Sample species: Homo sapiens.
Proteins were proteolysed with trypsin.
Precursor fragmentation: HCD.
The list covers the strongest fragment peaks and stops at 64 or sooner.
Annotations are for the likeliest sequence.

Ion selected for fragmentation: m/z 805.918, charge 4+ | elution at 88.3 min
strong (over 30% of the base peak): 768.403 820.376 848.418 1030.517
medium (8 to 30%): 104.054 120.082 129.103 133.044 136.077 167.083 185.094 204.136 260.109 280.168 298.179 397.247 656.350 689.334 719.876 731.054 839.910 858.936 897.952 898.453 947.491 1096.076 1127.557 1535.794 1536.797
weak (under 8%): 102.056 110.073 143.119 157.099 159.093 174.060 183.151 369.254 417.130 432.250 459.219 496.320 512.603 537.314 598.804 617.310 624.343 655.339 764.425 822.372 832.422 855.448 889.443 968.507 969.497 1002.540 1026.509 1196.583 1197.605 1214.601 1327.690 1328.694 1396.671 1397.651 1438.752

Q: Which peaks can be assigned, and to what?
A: [(102.056, "imm. E"), (104.054, "imm. M"), (110.073, "imm. H"), (129.103, "y1-H2O"), (133.044, "imm. C(cam)"), (157.099, "internal-VG"), (159.093, "imm. W"), (167.083, "internal-PS-H2O"), (185.094, "internal-PS"), (204.136, "y2"), (260.109, "internal-VC(cam)"), (280.168, "internal-LPS-H2O"), (298.179, "internal-LPS"), (397.247, "internal-PSLV"), (432.250, "y4"), (459.219, "b8 2+"), (496.320, "internal-PSLVV"), (512.603, "y14 3+"), (598.804, "b11-H2O 2+"), (655.339, "b12-H2O 2+"), (656.350, "internal-PSLVVC(cam)"), (689.334, "b6"), (719.876, "y13 2+"), (731.054, "y20 3+"), (768.403, "y14 2+"), (820.376, "b7"), (832.422, "y7"), (839.910, "y15-NH3 2+"), (848.418, "y15 2+"), (889.443, "y16-NH3 2+"), (897.952, "y16 2+"), (898.453, "y16 2+ iso1"), (947.491, "y17 2+"), (969.497, "y8"), (1026.509, "y9"), (1030.517, "b9"), (1096.076, "y20 2+"), (1127.557, "b10"), (1196.583, "b11-H2O"), (1214.601, "b11"), (1327.690, "b12"), (1328.694, "b24-H2O 2+"), (1438.752, "y13"), (1535.794, "y14"), (1536.797, "y14 iso1")]

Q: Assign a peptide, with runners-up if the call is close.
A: SKLAEC(cam)MPLPSLVVC(cam)PPTLTGHWVDEVGK
Conf.: very high